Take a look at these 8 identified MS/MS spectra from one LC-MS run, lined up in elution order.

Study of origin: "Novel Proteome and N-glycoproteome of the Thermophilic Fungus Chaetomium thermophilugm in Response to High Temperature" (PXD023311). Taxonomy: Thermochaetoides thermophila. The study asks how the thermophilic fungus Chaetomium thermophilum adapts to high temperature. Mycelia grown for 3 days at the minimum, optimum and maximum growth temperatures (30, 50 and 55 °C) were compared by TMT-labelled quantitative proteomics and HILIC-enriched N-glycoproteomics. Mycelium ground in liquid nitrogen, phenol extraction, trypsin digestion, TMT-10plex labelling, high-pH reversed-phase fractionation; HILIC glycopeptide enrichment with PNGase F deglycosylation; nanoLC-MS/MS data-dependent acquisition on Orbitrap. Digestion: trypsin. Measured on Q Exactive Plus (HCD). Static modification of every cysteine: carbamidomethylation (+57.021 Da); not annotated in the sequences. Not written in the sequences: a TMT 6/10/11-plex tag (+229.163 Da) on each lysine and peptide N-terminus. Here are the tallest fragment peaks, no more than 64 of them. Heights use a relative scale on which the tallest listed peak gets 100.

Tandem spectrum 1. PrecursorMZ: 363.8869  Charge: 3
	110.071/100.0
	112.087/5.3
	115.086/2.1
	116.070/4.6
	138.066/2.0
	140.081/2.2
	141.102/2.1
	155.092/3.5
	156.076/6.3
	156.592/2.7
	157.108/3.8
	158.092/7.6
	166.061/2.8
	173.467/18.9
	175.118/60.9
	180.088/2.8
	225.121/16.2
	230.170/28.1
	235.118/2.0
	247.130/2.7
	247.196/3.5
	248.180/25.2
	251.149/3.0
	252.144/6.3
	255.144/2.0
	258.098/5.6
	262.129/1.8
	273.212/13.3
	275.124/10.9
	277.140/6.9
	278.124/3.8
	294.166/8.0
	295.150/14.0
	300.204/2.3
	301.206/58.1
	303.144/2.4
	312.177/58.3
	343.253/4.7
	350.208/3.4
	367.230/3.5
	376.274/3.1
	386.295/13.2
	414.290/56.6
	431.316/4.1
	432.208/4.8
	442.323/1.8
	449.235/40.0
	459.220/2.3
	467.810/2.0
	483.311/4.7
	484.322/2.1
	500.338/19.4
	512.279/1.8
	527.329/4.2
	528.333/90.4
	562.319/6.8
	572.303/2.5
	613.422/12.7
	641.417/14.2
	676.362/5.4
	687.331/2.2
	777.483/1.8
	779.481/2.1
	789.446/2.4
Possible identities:
#1 ALNLHHR | 99%
Modifications: only the fixed ones
Calculated mass: 1088.6406 Da
Intensity explained: 81%
Bonds covered: 6 of 6
Taxon: Chaetomium thermophilum
Ions assigned:
ion	m/z
y1	175.118
y2	312.177
y2++	156.592
y3	449.235
y3++	225.121
y4	562.319
y5	676.362
y6	789.446
b1	301.206
b2	414.290
b3	528.333
b4	641.417
y1-H2O	157.108
y1-NH3	158.092
y2-H2O	294.166
y2-NH3	295.150
y3-NH3	432.208
a1	273.212
a2	386.295
a3	500.338
a4	613.422
HH-CO internal	247.130
LH internal	251.149
HH internal	275.124
immonium H	110.071
immonium R-NH3	112.087
intact tag	230.170

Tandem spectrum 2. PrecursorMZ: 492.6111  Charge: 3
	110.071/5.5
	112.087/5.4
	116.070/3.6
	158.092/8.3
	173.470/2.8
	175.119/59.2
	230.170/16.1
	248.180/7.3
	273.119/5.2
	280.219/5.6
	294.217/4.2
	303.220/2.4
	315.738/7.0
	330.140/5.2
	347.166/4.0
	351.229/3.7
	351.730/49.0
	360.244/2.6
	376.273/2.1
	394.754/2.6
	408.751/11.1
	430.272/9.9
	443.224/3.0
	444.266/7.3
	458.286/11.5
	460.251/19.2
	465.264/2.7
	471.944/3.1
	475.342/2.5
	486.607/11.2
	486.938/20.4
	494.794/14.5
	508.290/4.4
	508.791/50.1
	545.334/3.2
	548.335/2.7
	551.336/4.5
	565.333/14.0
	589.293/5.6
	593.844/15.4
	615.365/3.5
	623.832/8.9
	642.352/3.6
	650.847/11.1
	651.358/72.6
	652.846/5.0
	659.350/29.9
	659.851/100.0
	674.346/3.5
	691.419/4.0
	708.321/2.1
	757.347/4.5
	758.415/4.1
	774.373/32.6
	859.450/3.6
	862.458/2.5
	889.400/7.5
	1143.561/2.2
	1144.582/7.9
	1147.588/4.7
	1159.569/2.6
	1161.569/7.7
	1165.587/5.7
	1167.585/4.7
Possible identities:
#1 KDNAELGDR | 99%
Modifications: only the fixed ones
Calculated mass: 1474.8146 Da
Intensity explained: 58%
Bonds covered: 8 of 8
Taxon: Chaetomium thermophilum
Ions assigned:
ion	m/z
y1	175.119
y3	347.166
y4	460.251
y5	589.293
y7	774.373
y8	889.400
b1++	294.217
b2++	351.730
b3++	408.751
b4++	444.266
b5++	508.791
b6++	565.333
b7++	593.844
b8++	651.358
y1-NH3	158.092
y2-NH3	273.119
y3-NH3	330.140
y4-NH3	443.224
y7-NH3	757.347
b8-H2O++	642.352
prec-H2O+++	486.607
prec-NH3+++	486.938
immonium R-NH3	112.087
intact tag	230.170

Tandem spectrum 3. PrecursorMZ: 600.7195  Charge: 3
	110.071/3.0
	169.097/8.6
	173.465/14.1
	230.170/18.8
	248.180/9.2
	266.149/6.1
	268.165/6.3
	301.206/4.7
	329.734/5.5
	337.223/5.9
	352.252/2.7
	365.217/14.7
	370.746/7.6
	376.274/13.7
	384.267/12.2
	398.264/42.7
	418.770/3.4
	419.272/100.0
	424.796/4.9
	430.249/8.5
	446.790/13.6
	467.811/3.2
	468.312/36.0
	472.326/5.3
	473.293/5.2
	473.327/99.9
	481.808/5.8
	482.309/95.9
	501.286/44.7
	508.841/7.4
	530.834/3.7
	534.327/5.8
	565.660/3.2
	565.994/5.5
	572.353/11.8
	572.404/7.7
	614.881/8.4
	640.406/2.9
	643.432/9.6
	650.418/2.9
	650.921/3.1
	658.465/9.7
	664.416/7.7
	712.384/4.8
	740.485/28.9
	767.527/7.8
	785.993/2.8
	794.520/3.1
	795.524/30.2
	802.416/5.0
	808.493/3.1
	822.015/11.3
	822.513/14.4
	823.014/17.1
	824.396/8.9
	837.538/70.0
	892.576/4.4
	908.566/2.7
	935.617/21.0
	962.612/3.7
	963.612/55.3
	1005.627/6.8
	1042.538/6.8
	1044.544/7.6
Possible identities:
#1 AKHPAPPAVPK | 99%
Modifications: only the fixed ones
Calculated mass: 1799.1390 Da
Intensity explained: 70%
Bonds covered: 10 of 10
Taxon: Chaetomium thermophilum
Ions assigned:
ion	m/z
y1	376.274
y2	473.327
y4	643.432
y5	740.485
y5++	370.746
y6	837.538
y6++	419.272
y7	908.566
y8	1005.627
b1	301.206
b2	658.465
b2++	329.734
b3	795.524
b3++	398.264
b4	892.576
b4++	446.790
b5	963.612
b5++	482.309
b6++	530.834
b8++	614.881
b9++	664.416
a3	767.527
a5	935.617
PA internal	169.097
PAP internal	266.149
PAV internal	268.165
PPAV internal	365.217
immonium H	110.071
intact tag	230.170

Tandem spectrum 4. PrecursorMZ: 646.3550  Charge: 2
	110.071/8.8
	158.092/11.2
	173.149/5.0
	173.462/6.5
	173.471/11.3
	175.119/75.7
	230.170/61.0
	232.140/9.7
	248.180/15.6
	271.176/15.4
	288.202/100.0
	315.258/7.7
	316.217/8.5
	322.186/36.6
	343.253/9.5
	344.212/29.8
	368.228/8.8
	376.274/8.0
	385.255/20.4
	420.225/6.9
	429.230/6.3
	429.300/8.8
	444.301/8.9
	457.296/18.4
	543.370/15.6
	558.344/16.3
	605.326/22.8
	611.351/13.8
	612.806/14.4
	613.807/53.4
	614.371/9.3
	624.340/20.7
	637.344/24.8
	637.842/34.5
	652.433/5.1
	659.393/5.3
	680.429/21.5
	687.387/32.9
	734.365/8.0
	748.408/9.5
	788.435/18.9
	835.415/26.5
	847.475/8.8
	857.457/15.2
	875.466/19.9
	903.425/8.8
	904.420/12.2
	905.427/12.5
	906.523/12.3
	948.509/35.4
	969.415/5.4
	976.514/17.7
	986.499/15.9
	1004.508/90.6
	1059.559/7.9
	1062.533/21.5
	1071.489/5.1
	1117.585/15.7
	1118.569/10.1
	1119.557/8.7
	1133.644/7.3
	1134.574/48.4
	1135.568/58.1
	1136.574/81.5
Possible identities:
#1 NLTETSEIR | 99%
Modifications: only the fixed ones
Calculated mass: 1290.6982 Da
Intensity explained: 51%
Bonds covered: 8 of 8
Taxon: Chaetomium thermophilum
Ions assigned:
ion	m/z
y1	175.119
y2	288.202
y5	605.326
y6	734.365
y7	835.415
b1	344.212
b2	457.296
b3	558.344
b4	687.387
b5	788.435
b6	875.466
b7	1004.508
b8	1117.585
y1-NH3	158.092
y2-NH3	271.176
b6-H2O	857.457
b7-H2O	986.499
a1	316.217
a2	429.300
a4	659.393
a7	976.514
prec-H2O++	637.344
prec-NH3++	637.842
intact tag	230.170
Likely co-fragmented peptide: ITVHPEPIR, 2+, precursor 645.89. Ions: y3 385.255, b2 444.301, b3 543.370, y5 611.351, b4 680.429, y6 748.408, y7 847.475, b6 906.523

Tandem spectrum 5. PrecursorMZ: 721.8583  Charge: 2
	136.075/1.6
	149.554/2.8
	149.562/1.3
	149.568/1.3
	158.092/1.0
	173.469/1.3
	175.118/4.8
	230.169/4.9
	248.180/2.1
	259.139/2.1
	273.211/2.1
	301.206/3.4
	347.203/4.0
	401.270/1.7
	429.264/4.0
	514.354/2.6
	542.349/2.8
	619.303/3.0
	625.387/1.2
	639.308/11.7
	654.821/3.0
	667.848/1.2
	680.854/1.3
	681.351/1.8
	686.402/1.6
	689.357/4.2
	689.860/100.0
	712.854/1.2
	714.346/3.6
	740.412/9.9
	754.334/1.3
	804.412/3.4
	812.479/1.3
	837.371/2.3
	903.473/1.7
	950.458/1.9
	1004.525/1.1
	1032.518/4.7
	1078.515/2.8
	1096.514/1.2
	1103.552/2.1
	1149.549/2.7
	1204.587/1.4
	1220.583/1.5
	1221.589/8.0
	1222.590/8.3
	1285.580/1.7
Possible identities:
#1 AQLM[Oxidation]DYEATR | 99%
Modifications: oxidation on M4
Calculated mass: 1441.7074 Da
Intensity explained: 78%
Bonds covered: 7 of 9
Taxon: Chaetomium thermophilum
Ions assigned:
ion	m/z
y1	175.118
y3	347.203
y5	639.308
y6	754.334
b1	301.206
b2	429.264
b3	542.349
b5	804.412
b7	1096.514
y1-NH3	158.092
y2-NH3	259.139
y7-CH4SO	837.371
y8-CH4SO	950.458
y9-CH4SO	1078.515
b4-CH4SO	625.387
b5-CH4SO	740.412
b6-CH4SO	903.473
b7-CH4SO	1032.518
b8-CH4SO	1103.552
b8-H2O	1149.549
a1	273.211
a2	401.270
a3	514.354
prec-CH4SO++	689.860
prec-H2O++	712.854
immonium Y	136.075
intact tag	230.169

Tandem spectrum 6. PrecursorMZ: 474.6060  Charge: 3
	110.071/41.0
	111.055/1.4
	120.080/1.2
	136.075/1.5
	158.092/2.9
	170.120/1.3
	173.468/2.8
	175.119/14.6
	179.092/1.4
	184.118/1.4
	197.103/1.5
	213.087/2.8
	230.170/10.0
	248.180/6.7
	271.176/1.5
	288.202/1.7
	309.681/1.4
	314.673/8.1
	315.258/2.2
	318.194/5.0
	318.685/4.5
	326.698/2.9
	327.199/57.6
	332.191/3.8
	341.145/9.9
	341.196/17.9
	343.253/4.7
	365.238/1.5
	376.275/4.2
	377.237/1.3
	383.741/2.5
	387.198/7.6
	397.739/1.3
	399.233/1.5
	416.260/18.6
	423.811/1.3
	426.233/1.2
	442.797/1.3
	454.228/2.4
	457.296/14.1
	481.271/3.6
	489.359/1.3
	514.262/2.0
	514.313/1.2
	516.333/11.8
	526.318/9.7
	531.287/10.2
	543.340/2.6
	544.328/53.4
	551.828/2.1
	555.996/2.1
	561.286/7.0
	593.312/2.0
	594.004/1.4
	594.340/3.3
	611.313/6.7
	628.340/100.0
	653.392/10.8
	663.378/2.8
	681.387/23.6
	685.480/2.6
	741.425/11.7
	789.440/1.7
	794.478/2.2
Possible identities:
#1 INSHLPDQIR | 99%
Modifications: only the fixed ones
Calculated mass: 1420.7990 Da
Intensity explained: 74%
Bonds covered: 9 of 9
Taxon: Chaetomium thermophilum
Ions assigned:
ion	m/z
y1	175.119
y2	288.202
y3	416.260
y4	531.287
y5	628.340
y5++	314.673
y6	741.425
b1	343.253
b2	457.296
b3	544.328
b4	681.387
b4++	341.196
b5	794.478
b5++	397.739
y1-NH3	158.092
y2-NH3	271.176
y3-NH3	399.233
y4-NH3	514.262
y5-NH3	611.313
b3-H2O	526.318
b4-H2O	663.378
b4-H2O++	332.191
a1	315.258
a3	516.333
a4	653.392
PD internal	213.087
PDQ internal	341.145
LPDQ internal	454.228
immonium H	110.071
intact tag	230.170

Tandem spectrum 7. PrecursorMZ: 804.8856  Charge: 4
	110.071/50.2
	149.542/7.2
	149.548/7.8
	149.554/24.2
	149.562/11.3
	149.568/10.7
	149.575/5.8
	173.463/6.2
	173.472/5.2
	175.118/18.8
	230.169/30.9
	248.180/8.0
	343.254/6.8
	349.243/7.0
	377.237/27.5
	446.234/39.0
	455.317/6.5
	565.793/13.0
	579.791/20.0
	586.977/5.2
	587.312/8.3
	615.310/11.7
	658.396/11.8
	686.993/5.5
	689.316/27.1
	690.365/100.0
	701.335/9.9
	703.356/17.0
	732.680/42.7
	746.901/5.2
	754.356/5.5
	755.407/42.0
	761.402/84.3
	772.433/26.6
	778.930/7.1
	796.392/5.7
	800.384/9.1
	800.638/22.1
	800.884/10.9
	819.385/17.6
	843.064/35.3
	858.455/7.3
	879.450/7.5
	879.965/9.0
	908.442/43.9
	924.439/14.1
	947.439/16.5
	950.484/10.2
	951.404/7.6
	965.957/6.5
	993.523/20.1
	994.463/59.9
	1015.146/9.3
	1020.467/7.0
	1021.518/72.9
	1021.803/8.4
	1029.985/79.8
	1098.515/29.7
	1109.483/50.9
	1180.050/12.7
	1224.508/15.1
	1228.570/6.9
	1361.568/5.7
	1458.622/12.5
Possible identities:
#1 FPTDAPYHAGDKPHDGTFDQDAAER | 99%
Modifications: only the fixed ones
Calculated mass: 3215.5314 Da
Intensity explained: 80%
Bonds covered: 16 of 24
Taxon: Chaetomium thermophilum
Ions assigned:
ion	m/z
y1	175.118
y4	446.234
y6	689.316
y10	1109.483
y11	1224.508
y12	1361.568
y13	1458.622
y14++	908.442
y15++	965.957
y16++	994.463
y17++	1029.985
y17+++	686.993
y18++	1098.515
y18+++	732.680
y19++	1180.050
y20++	1228.570
y20+++	819.385
y21+++	843.064
y24+++	947.439
b1	377.237
b4	690.365
b5	761.402
b6	858.455
b7	1021.518
b8++	579.791
b9++	615.310
b11++	701.335
b12++	879.965
b12+++	586.977
b15+++	703.356
b21+++	924.439
a1	349.243
a7	993.523
prec-H2O++++	800.384
prec-NH3++++	800.638
KP internal	455.317
immonium H	110.071
intact tag	230.169
b12+++ iso1	587.312
prec-NH3++++ iso1	800.884

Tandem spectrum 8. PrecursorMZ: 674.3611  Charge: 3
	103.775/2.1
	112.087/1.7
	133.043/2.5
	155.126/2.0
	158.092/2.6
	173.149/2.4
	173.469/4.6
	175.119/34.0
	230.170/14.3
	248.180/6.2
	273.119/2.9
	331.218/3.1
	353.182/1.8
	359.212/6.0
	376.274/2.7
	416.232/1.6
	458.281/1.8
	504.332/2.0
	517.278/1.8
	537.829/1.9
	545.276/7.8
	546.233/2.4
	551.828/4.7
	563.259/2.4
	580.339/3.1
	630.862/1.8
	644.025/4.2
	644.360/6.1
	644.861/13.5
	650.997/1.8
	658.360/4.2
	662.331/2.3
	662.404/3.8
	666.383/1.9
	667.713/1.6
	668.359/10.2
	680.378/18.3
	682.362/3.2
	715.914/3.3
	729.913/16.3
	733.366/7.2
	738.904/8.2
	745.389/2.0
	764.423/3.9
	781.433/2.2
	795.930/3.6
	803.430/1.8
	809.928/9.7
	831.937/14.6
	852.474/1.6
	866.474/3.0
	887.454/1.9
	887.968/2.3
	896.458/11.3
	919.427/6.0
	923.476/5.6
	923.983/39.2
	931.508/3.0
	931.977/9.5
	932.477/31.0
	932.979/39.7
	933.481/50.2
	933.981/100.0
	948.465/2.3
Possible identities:
#1 EGELSKGEAVCLDR | 99%
Modifications: only the fixed ones
Calculated mass: 2020.0665 Da
Intensity explained: 44%
Bonds covered: 13 of 13
Taxon: Chaetomium thermophilum
Ions assigned:
ion	m/z
y1	175.119
y4	563.259
y5	662.331
y6	733.366
y8	919.427
y10++	682.362
y11++	738.904
y12++	803.430
y13++	831.937
b1	359.212
b2	416.232
b3	545.276
b4	658.360
b5	745.389
b6++	551.828
b7++	580.339
b8++	644.861
b9++	680.378
b10++	729.913
b11++	809.928
b12++	866.474
b13++	923.983
y1-NH3	158.092
y2-NH3	273.119
y4-NH3	546.233
a1	331.218
a3	517.278
prec-H2O+++	668.359
immonium R-NH3	112.087
immonium C(cam)	133.043
intact tag	230.170